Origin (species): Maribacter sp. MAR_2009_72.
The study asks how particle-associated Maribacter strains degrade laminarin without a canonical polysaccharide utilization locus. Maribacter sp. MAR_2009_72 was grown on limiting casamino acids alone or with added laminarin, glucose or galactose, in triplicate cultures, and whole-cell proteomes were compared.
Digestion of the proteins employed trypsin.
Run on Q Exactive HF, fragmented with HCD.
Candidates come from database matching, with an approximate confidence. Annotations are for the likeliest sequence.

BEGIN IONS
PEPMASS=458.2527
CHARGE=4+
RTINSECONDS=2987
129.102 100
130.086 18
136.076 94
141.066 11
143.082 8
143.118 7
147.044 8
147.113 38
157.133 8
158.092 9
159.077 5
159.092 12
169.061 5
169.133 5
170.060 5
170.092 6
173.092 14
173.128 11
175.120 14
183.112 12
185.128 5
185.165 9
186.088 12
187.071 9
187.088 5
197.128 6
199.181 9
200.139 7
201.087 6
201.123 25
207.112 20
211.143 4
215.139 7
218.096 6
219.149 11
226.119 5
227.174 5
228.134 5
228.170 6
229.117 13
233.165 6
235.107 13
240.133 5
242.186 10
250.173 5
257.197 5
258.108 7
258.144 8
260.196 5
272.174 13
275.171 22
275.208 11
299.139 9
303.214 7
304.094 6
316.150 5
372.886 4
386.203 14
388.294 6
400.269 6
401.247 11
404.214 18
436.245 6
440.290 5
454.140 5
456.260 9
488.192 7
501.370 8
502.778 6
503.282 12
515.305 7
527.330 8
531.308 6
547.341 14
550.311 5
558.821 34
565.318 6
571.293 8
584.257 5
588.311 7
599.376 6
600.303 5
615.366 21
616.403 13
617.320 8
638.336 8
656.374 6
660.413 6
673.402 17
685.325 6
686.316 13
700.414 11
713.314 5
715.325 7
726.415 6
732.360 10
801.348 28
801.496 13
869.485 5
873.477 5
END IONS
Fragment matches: y1 +K 147.113 | y2 +R 303.214 | y5 +QEL 673.402 | y6 +K 801.496 | y6^2 401.247 | y8^2 +DI 515.305 | y9^2 +S 558.821 | y9^3 372.886 | y10^2 +I 615.366 | y12^2 +GL 700.414 | b2 +NA 186.088 | b5 +NMG 488.192 | y1-H2O 129.102 | y1-NH3 130.086 | y3-NH3^2 200.139 | y4-H2O 527.330 | y5-NH3 656.374 | y9-NH3^2 550.311 | b2-NH3 169.061 | b6-NH3 584.257 | a2 158.092 | ISD internal 316.150 | KQE internal 386.203
Possible peptides:
1) NANMGLISDIKQELRK (tentative, 50%)
2) NANMGIISDIKQELRK (tentative, 50%)
Precursor neutral mass: 1828.982 Da
Likely interfering peptide: VKWILDNVEGAK, charge 3, m/z 457.93; its peaks: b2 228.170 | y3 275.171 | y4 404.214 | y5 503.282 | b7 869.485